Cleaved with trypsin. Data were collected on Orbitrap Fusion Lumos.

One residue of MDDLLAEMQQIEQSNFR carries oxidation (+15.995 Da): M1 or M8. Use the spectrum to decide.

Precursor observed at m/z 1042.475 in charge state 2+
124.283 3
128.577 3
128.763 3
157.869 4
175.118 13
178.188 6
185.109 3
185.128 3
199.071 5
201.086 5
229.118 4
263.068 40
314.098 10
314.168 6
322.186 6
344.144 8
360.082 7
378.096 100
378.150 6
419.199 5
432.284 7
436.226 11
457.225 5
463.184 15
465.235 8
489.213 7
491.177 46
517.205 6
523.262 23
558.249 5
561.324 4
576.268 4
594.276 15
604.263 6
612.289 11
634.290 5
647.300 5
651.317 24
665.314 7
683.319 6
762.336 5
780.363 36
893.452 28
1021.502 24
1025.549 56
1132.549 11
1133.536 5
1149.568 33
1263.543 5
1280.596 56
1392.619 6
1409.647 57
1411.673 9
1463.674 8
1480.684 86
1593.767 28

The site is M1: M(ox)DDLLAEMQQIEQSNFR. When tested against b3 at 378.096, y11 at 1409.647 and y12 at 1480.684, the placement at M1 holds and the placement at M8 does not.

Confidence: almost certain
Fragment assignments:
175.118 y1
322.186 y2
436.226 y3
523.262 y4
651.317 y5
780.363 y6
893.452 y7
1021.502 y8
1149.568 y9
1280.596 y10
1409.647 y11
1480.684 y12
1593.767 y13
263.068 b2
378.096 b3
491.177 b4
604.263 b5
419.199 y3-NH3
634.290 y5-NH3
1132.549 y9-NH3
1392.619 y11-NH3
1463.674 y12-NH3
199.071 b2-CH4SO
314.098 b3-CH4SO
360.082 b3-H2O
463.184 a4
576.268 a5
185.128 LA internal
201.086 AE internal
229.118 DL internal
314.168 LAE internal
344.144 DDL internal
457.225 DDLL internal
517.205 EMQQ internal